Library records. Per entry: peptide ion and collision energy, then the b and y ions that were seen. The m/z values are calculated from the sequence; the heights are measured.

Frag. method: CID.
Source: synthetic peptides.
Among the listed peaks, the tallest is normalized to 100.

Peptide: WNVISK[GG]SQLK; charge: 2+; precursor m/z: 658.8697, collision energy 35
'260.197' '6' y2
'301.130' '54' b2
'388.255' '5' y3
'400.198' '55' b3
'402.732' '1' y6^2
'459.274' '2' y7^2
'475.287' '33' y4
'508.809' '7' y8^2
'513.282' '15' b4
'565.830' '9' y9^2
'585.817' '2' b9^2
'600.314' '7' b5
'717.425' '21' y5
'804.457' '100' y6
'842.452' '13' b6
'917.541' '96' y7
'929.484' '5' b7
'1016.610' '48' y8
'1057.542' '5' b8
'1130.653' '4' y9
'1170.627' '13' b9

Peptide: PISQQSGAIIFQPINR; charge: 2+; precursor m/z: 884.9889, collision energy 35
'289.162' '3' y2
'298.176' '2' b3
'402.246' '1' y3
'426.235' '6' b4
'499.299' '100' y4
'500.801' '27' y8^2
'536.319' '3' y9^2
'554.293' '13' b5
'627.357' '39' y5
'641.325' '7' b6
'672.375' '6' y12^2
'698.347' '3' b7
'736.404' '2' y13^2
'769.384' '14' b8
'774.426' '77' y6
'779.920' '8' y14^2
'836.462' '1' y15^2
'887.510' '4' y7
'995.552' '30' b10
'1000.594' '36' y8
'1071.631' '12' y9
'1128.652' '30' y10
'1142.620' '18' b11
'1215.684' '35' y11
'1270.679' '36' b12
'1343.743' '14' y12
'1471.802' '3' y13
'1480.816' '3' b14
'1558.834' '9' y14
'1594.859' '3' b15

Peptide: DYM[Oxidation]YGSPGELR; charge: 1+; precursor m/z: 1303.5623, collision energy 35
'571.320' '9' y5
'658.352' '3' y6
'715.373' '4' y7
'878.437' '8' y8
'1025.472' '1' y9
'1188.535' '100' y10

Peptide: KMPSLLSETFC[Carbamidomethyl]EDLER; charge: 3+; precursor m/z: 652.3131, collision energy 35
'260.143' '6' b2
'304.162' '15' y2
'379.217' '3' b7^2
'411.177' '33' y6^2
'417.246' '12' y3
'444.228' '6' b4
'484.711' '48' y7^2
'494.263' '24' b9^2
'532.273' '39' y4
'535.235' '30' y8^2
'557.312' '24' b5
'567.797' '27' b10^2
'599.756' '18' y9^2
'643.272' '67' y10^2
'661.315' '55' y5
'670.396' '30' b6
'699.814' '24' y11^2
'712.333' '18' b12^2
'756.356' '3' y12^2
'757.428' '12' b7
'769.847' '15' b13^2
'799.872' '6' y13^2
'821.346' '100' y6
'826.389' '27' b14^2
'848.398' '42' y14^2
'886.470' '24' b8
'890.910' '33' b15^2
'913.919' '18' y15^2
'968.414' '39' y7
'987.518' '18' b9
'1069.462' '15' y8
'1134.586' '12' b10

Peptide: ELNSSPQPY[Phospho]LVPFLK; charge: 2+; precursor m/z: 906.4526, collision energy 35
'260.197' '1' y2
'357.177' '2' b3
'407.265' '3' y3
'444.209' '2' b4
'504.318' '100' y4
'528.780' '4' y8^2
'531.241' '12' b5
'592.809' '1' y9^2
'603.386' '10' y5
'628.294' '1' b6
'641.336' '68' y10^2
'684.852' '14' y11^2
'716.471' '5' y6
'728.368' '3' y12^2
'756.352' '14' b7
'785.389' '8' y13^2
'841.931' '2' y14^2
'853.405' '4' b8
'959.500' '2' y7
'1056.553' '88' y8
'1096.435' '2' b9
'1184.612' '2' y9
'1209.519' '6' b10
'1281.664' '79' y10
'1308.587' '42' b11
'1368.696' '11' y11
'1455.728' '5' y12
'1552.708' '2' b13
'1665.792' '1' b14

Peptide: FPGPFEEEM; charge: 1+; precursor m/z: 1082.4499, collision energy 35
'399.203' '14' b4
'537.186' '3' y4
'546.271' '13' b5
'675.314' '23' b6
'684.255' '1' y5
'781.307' '37' y6
'804.356' '44' b7
'838.329' '59' y7
'933.399' '70' b8
'935.382' '100' y8